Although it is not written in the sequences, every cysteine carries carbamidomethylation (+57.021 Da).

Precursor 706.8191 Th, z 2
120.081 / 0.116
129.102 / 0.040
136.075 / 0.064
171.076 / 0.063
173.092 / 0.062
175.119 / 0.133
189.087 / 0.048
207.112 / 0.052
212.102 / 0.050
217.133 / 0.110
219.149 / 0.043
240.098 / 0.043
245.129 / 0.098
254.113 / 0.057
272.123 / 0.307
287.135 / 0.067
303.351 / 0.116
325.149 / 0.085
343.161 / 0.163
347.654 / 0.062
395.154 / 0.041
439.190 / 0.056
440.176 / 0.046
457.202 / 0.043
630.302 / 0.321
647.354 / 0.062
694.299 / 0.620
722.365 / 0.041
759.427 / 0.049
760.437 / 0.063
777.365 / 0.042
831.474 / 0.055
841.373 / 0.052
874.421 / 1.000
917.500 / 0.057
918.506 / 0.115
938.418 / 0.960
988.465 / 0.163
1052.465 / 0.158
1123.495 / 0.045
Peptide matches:
  STTANPFPSM[+15.9949]MGR [weak]
  STTANPFPSMM[+15.9949]GR [weak]
These differ only in where the modification sits.
Precursor neutral mass: 1411.624 Da
Assigned peaks (top candidate): 120.08 [imm. F] | 171.08 [b2-H2O] | 173.09 [int TA] | 175.12 [y1] | 189.09 [b2] | 212.10 [int NP] | 217.13 [int PF-CO] | 245.13 [int PF] | 272.12 [b3-H2O] | 287.14 [int TAN] | 343.16 [b4-H2O] | 347.65 [y6^2+] | 457.20 [b5-H2O] | 630.30 [y6-CH4SO] | 694.30 [y6] | 777.37 [y7-CH4SO] | 841.37 [y7] | 874.42 [y8-CH4SO] | 938.42 [y8] | 988.47 [y9-CH4SO] | 1052.47 [y9] | 1123.50 [y10]

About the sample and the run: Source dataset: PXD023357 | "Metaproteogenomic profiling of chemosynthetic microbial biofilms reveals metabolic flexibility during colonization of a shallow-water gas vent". Proteins extracted in Laemmli buffer with DTT, sonication, 95 °C, then urea; SDS-PAGE in-gel tryptic digest; label-free nanoLC-MS/MS on C18 with Q Exactive HF, data-dependent top-20 HCD; X!Tandem search against metagenomes. The sample: organism: microbial mat metagenome (Epsilon- and Gammaproteobacteria); material: filamentous microbial biofilm; setting: shallow-water marine gas vent, about 3 m depth; extract: total protein, Laemmli buffer and urea, in-gel trypsin digest; method: label-free nanoLC-MS/MS, C18, Q Exactive HF, data-dependent acquisition. Peptides were produced with trypsin as the protease.